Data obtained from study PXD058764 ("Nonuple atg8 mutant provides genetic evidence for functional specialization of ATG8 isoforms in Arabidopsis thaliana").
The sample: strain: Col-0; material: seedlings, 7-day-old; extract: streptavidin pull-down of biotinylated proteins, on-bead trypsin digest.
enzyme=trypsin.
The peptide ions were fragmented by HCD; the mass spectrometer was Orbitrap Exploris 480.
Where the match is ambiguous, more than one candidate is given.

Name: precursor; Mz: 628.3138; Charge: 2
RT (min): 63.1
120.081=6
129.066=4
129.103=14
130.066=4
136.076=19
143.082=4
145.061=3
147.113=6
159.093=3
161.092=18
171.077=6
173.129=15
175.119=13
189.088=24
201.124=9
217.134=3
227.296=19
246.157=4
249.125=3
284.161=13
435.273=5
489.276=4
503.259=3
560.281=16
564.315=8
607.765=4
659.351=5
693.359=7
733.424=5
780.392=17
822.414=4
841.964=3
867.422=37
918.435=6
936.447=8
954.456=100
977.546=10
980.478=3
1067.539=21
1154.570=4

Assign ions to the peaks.
- 120.081: immonium F
- 161.092: a2
- 171.077: b2-H2O
- 173.129: SI-CO internal
- 175.119: y1
- 189.088: b2
- 201.124: SI internal
- 284.161: b3-H2O
- 435.273: y3
- 564.315: y4
- 693.359: y5
- 780.392: y6
- 867.422: y7
- 936.447: y8-H2O
- 954.456: y8
- 1067.539: y9
- 1154.570: y10

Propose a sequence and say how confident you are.
1. TSISSSEEFLR (0.99)

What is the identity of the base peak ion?
The peak at m/z 954.456 is y8: the last 8 residues (SSSEEFLR), charge 1+.

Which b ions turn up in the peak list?
b2.

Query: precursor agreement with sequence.
The mass error is +3.1 ppm, as the calculated m/z is 628.3119.